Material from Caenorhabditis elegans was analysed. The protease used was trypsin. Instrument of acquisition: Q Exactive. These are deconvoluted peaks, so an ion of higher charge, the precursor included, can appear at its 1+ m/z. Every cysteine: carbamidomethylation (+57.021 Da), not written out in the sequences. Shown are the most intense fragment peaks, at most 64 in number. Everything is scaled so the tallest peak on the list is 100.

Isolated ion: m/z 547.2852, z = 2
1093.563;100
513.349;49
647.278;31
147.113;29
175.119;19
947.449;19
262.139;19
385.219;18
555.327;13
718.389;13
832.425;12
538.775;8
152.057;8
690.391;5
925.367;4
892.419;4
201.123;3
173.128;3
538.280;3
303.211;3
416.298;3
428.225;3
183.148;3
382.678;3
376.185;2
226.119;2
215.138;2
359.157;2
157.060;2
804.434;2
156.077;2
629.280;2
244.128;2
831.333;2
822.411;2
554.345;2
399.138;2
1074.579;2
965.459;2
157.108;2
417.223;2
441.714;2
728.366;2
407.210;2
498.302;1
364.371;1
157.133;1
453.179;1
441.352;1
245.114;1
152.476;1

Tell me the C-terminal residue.
Lysine, i.e. K.

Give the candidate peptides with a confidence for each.
RLDIGYNDK (firm, 99%)

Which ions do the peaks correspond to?
| m/z | ion |
|---|---|
| 147.113 | y1 |
| 244.128 | y2-H2O |
| 245.114 | y2-NH3 |
| 262.139 | y2 |
| 359.157 | y3-NH3 |
| 376.185 | y3 |
| 385.219 | b3 |
| 498.302 | b4 |
| 538.280 | precursor-H2O 2+ |
| 538.775 | precursor-NH3 2+ |
| 555.327 | b5 |
| 690.391 | a6 |
| 718.389 | b6 |
| 804.434 | a7 |
| 832.425 | b7 |
| 947.449 | b8 |
| 1093.563 | precursor |

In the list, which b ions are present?
b3, b4, b5, b6, b7 and b8.

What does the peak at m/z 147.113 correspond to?
m/z 147.113 represents y1, namely the last residue (K), charge 1+.

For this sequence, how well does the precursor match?
Referenced to the computed m/z of 547.2855, the error is -0.5 ppm.

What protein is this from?
Transmembrane 9 superfamily member (CELE_Y41D4A.4, U4PRX8), residues 151 to 159.